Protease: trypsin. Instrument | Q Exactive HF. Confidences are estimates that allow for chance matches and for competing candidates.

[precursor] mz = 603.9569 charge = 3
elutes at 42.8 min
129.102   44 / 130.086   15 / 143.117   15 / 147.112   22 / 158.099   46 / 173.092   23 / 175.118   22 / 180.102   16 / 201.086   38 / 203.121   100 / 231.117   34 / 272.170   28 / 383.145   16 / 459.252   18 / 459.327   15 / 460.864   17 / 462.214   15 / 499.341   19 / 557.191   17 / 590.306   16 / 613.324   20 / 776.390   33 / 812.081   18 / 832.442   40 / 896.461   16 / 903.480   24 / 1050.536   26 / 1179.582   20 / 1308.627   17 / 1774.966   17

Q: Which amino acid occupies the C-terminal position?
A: Lysine, symbol K.

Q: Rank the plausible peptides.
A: MVAEAEEFAEEDKAIK
How sure: firm

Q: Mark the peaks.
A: 129.102 y1-H2O; 130.086 y1-NH3; 147.112 y1; 173.092 AE-CO internal; 201.086 AE internal; 203.121 a2; 231.117 b2; 459.327 y4; 590.306 y10^2+; 832.442 y7; 903.480 y8; 1050.536 y9; 1179.582 y10; 1308.627 y11